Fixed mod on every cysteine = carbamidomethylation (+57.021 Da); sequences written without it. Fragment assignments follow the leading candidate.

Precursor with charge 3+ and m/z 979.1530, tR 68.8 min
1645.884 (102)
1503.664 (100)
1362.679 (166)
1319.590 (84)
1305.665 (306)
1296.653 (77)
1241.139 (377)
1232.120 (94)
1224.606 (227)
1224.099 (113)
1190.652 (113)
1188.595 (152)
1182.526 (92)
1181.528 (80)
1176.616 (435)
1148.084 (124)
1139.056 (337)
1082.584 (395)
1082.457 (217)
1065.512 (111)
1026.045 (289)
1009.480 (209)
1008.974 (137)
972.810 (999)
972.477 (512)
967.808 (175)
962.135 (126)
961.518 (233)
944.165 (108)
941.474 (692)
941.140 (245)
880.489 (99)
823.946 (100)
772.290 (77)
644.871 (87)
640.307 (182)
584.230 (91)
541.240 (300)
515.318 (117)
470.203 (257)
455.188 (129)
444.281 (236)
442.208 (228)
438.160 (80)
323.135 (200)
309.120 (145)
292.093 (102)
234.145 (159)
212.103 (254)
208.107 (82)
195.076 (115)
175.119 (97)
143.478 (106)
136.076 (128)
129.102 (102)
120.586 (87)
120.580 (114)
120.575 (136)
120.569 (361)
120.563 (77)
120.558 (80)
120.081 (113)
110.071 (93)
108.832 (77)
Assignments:
m/z 941.474: y25³⁺ isotope
m/z 1176.616: y21²⁺
m/z 1082.584: y19²⁺
m/z 1241.139: y22²⁺
m/z 1305.665: y23²⁺
m/z 1026.045: y18²⁺
m/z 212.103: b2
m/z 941.140: y25³⁺
m/z 444.281: y4
m/z 961.518: y17²⁺
m/z 1362.679: y24²⁺
m/z 234.145: y2
m/z 309.120: b3-NH3
m/z 455.188: b4
m/z 136.076: imm. Y
m/z 515.318: y5
m/z 195.076: b2-NH3
m/z 120.081: imm. F
m/z 129.102: y1-H2O
m/z 1645.884: y15
m/z 1232.120: y22-H2O²⁺
m/z 584.230: b5
m/z 644.871: y12²⁺
m/z 438.160: b4-NH3
m/z 772.290: b7
m/z 1296.653: y23-H2O²⁺
Best hit: NPNEEGMLEYIEDIVGTNRFVAPISK - 99%
Mods: none | Formula: C129H203N33O43S | Monoisotopic mass: 2934.4433 Da | Matched intensity: 44% | Bonds covered: 13 of 25 | Protein match: Chromosome condensation protein dpy-27 (dpy-27, P48996) | Neutral mass: 2934.437 Da

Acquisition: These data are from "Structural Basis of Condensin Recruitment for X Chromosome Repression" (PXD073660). Taxonomy: Caenorhabditis elegans. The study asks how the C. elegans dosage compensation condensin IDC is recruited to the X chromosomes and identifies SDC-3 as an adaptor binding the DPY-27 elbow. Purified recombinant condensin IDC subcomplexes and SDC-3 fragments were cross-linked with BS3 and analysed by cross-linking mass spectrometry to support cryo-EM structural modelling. Protease for the digest: trypsin. These spectra were measured on Orbitrap Ascend.